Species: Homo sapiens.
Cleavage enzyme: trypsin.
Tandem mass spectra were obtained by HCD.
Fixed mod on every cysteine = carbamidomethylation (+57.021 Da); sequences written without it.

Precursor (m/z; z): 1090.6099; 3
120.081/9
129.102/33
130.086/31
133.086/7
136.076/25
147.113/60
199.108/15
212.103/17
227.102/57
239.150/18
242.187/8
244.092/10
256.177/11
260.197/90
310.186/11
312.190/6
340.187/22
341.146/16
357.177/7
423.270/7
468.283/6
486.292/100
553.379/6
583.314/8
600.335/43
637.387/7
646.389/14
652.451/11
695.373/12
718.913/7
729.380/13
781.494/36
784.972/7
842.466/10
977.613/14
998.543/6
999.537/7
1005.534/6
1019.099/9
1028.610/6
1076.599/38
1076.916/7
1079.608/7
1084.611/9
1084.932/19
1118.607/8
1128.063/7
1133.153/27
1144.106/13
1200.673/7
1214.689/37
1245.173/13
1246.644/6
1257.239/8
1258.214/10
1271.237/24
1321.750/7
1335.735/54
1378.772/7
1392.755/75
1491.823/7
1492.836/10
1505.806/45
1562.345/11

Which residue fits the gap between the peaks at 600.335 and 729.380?
Measured gap 129.045 versus residue mass 129.043: a match to glutamate (E).

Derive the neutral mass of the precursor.
Neutral mass = 3 × (m/z − 1.00728) = 3268.808 Da.

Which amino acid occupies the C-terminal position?
It is lysine (K).

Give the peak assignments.
147.113: y1, 260.197: y2, 486.292: y4, 600.335: y5, 729.380: y6, 842.466: y7, 1005.534: y8, 1118.607: y9, 695.373: y11^2+, 1245.173: y21^2+, 256.177: b2, 553.379: b5, 652.451: b6, 781.494: b7, 977.613: b9, 646.389: b12^2+, 1019.099: b18^2+, 1076.599: b19^2+, 1133.153: b20^2+, 1214.689: b21^2+, 1271.237: b22^2+, 1335.735: b23^2+, 1392.755: b24^2+, 1505.806: b26^2+, 1562.345: b27^2+, 129.102: y1-H2O, 130.086: y1-NH3, 242.187: y2-H2O, 468.283: y4-H2O, 583.314: y5-NH3, 239.150: b2-NH3, 120.081: b2-NH3^2+, 310.186: b3-NH3, 423.270: b4-NH3, 637.387: b12-H2O^2+, 718.913: b13-H2O^2+, 1084.611: parent-H2O^3+, 1084.932: parent-NH3^3+, 199.108: EP-CO internal, 212.103: NP internal, 227.102: EP internal, 244.092: EN internal, 340.187: PEI internal, 341.146: ENP internal, 357.177: LEN internal, 136.076: imm(Y)

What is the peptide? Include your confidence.
VRALLVEPVINSYLLAERDLYLENPEIK - almost certain

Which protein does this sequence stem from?
Protein-glutamine gamma-glutamyltransferase 2 (TGM2, P21980), residues 563 to 590.

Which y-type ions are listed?
y1, y2, y4, y5, y6, y7, y8, y9, y11 and y21.

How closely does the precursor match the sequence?
theoretical_mz=1090.6096; error=+0.2 ppm.